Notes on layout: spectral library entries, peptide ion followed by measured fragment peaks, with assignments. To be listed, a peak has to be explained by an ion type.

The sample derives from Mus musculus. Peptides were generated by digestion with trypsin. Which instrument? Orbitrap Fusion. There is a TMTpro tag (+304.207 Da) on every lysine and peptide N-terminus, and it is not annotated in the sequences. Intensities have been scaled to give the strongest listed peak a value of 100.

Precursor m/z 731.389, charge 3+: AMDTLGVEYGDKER
136.076	16	imm. Y
158.093	10	y(1)-NH3
175.119	79	y(1)
304.163	13	y(2)
305.215	35	tag ion
348.258	23	a(1)
368.737	40	y(3)²⁺
376.253	73	b(1)
507.294	26	b(2)
536.292	11	y(6)²⁺
622.321	100	b(3)
705.358	15	b(4)-H2O
723.368	62	b(4)
736.466	66	y(3)
808.457	11	a(5)
836.453	25	b(5)
893.474	58	b(6)
908.513	20	y(5)
992.546	16	b(7)
1054.549	14	y(6)-NH3
1071.579	62	y(6)
1121.586	15	b(8)
1182.607	13	y(7)-H2O
1183.608	17	y(7)-H2O iso1
1200.618	49	y(7)
1299.694	24	y(8)
1339.684	13	y(9)-NH3
1356.712	88	y(9)
1469.796	32	y(10)
1570.842	26	y(11)
1685.876	15	y(12)
Assignment confidence: 0.99

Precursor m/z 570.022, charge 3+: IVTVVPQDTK
198.124	11	internal PQ-CO
226.119	33	internal PQ
305.216	18	tag ion
341.147	16	internal PQD
389.226	27	y(4)-H2O²⁺
390.306	13	a(1)
418.300	71	b(1)
446.757	21	y(5)²⁺
451.321	33	y(1)
517.369	53	b(2)
552.369	50	y(2)
600.405	53	b(3)-H2O
618.417	100	b(3)
667.396	61	y(3)
699.476	39	b(4)-H2O
717.485	64	b(4)
795.457	19	y(4)
892.509	23	y(5)
Assignment confidence: 0.99

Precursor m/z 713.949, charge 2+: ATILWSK
305.215	28	tag ion
348.257	49	a(1)
376.253	79	b(1)
451.321	37	y(1)
477.300	96	b(2)
538.354	74	y(2)
590.386	100	b(3)
703.469	85	b(4)
724.431	48	y(3)
837.516	47	y(4)
Assignment confidence: 0.99